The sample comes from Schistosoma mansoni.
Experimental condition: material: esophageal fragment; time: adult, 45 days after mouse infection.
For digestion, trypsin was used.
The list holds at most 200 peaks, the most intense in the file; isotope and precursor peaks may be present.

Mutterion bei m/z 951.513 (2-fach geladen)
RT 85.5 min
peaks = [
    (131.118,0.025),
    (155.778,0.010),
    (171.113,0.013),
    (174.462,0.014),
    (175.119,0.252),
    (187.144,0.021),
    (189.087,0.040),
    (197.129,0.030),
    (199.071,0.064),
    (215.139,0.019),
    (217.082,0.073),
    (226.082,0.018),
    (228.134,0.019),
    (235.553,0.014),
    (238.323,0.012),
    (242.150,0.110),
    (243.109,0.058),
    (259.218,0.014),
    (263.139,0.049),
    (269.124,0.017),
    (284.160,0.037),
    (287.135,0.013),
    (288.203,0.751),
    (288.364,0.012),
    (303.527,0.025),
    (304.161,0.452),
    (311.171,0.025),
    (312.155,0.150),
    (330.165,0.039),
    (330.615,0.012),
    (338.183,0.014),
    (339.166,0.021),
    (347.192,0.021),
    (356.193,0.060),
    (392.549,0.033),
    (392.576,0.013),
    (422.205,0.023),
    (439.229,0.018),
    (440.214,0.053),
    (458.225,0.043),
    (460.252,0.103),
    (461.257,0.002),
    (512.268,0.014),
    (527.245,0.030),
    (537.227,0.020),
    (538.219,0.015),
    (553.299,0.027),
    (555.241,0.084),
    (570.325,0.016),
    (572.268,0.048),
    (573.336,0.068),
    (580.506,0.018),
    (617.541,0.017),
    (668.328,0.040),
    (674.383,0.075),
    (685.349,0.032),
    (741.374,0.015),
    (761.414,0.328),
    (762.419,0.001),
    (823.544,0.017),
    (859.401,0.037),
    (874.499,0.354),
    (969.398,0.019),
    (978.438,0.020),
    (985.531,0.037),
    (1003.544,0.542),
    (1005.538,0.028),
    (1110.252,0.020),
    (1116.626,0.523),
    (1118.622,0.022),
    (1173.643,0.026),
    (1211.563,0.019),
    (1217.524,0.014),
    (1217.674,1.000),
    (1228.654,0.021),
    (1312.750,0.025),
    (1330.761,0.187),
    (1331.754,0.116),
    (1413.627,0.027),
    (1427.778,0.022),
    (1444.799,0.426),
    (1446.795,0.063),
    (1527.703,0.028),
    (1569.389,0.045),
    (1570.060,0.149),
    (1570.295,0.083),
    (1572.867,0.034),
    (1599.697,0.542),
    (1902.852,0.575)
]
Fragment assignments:
175.119	y1 +R
288.203	y2 +L
460.252	y4 +GD
573.336	y5 +L
674.383	y6 +T
761.414	y7 +S
874.499	y8 +L
1003.544	y9 +E
1116.626	y10 +L
1217.674	y11 +T
1330.761	y12 +L
1444.799	y13 +N
1572.867	y14 +Q
217.082	b2 +DT
330.165	b3 +L
458.225	b4 +Q
572.268	b5 +N
685.349	b6 +L
1228.654	b11
985.531	y9-18
1312.750	y12-18
1427.778	y13-17
199.071	b2-18
312.155	b3-18
440.214	b4-18
555.241	b5-17
668.328	b6-17
189.087	a2
171.113	internal-LG
187.144	internal-TL-28
197.129	internal-TL-18
215.139	internal-TL
228.134	internal-NL
242.150	internal-LQ
243.109	internal-QN
356.193	internal-LQN
461.257	y4 iso1
762.419	y7 iso1
1331.754	y12 iso1
Match: DTLQNLTLELSTLGDLR, probability 99%
Molecular formula: C81H140N22O30
Monoisotopic mass: 1901.0106 Da
Protein match: Coatomer subunit beta (A0A3Q0KKR9)
Position in protein: 811-827
Species: Schistosoma mansoni
Observed mass: 1901.011 Da
Residues whose order the peaks leave open: D1-T2, G14-D15